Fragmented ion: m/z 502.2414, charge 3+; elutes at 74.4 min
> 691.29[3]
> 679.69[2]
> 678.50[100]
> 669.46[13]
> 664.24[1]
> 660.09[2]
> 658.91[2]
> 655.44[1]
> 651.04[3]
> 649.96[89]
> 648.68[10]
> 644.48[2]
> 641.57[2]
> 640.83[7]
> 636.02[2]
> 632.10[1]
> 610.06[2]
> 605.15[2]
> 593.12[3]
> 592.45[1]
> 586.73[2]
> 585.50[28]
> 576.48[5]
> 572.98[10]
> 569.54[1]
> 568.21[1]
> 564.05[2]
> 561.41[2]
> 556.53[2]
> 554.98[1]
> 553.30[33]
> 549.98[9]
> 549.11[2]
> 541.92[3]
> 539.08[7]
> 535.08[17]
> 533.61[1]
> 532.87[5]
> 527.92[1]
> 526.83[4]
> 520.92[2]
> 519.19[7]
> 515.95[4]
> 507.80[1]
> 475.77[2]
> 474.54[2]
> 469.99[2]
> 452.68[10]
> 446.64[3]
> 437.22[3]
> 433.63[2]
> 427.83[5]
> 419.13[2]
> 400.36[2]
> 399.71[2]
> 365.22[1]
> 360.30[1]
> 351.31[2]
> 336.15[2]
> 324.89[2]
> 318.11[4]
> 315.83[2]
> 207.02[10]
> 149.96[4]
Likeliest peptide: DGKHVVFGEVTEGM
Probability correct: 90%
Modifications: none
Chemical formula: C65H101N17O22S
Monoisotopic mass: 1503.7028 Da
Intensity explained: 59%
Cleavages seen: 4 of 13
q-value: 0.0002
Explained peaks:
| m/z | ion |
|---|---|
| 678.50 | b13²⁺ |
| 649.96 | b12²⁺ |
| 585.50 | b11²⁺ |
| 535.08 | b10²⁺ |
| 669.46 | b13-H2O²⁺ |
| 207.02 | y2 |
| 452.68 | b13³⁺ |
| 149.96 | y1 |
| 437.22 | y4 |

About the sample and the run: Sample species: Schizosaccharomyces pombe OY26. Recorded for this sample: strain: oy26; material: whole cell lysate; extract: in-gel digest with AspN. Cleaved with Asp-N. Setup: LTQ Orbitrap Elite, CID. MS2 resolution: low (0.5 m/z tolerance).